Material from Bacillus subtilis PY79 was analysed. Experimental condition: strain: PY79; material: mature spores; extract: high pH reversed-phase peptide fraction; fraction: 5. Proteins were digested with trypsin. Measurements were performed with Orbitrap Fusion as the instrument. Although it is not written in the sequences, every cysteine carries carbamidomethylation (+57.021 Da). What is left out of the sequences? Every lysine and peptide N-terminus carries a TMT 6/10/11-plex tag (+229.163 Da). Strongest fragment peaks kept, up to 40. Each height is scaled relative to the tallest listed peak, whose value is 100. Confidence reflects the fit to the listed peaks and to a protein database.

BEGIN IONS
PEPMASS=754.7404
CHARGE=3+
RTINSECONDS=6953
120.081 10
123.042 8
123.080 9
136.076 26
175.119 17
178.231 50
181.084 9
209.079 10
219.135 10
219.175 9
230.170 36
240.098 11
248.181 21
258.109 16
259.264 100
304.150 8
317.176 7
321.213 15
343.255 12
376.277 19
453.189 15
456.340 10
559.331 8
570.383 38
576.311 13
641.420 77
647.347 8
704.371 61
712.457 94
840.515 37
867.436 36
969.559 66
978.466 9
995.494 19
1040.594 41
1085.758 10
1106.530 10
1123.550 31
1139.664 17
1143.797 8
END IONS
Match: LINAAQEAVQQYGAGTGSVR, probability 0.99
Modifications: only the fixed ones
Theoretical neutral mass: 2261.1967 Da
Mass error: +1.2 ppm
Matched intensity: 68%
Protein match: 8-amino-7-oxononanoate synthase 1 (kbl, O31777)
Taxon: Bacillus subtilis
Precursor neutral mass: 2261.199 Da
Stretches of unproven order: G15-V19
Labelled peaks: 136.076 (Y immonium), 175.119 (y1), 230.170 (tag ion), 240.098 (QE-H2O internal), 258.109 (QE internal), 343.255 (b1), 456.340 (b2), 570.383 (b3), 576.311 (y6), 641.420 (b4), 647.347 (y7), 704.371 (y8), 712.457 (b5), 840.515 (b6), 867.436 (y9), 969.559 (b7), 978.466 (y10-NH3), 995.494 (y10), 1040.594 (b8), 1106.530 (y11-NH3), 1123.550 (y11), 1139.664 (b9)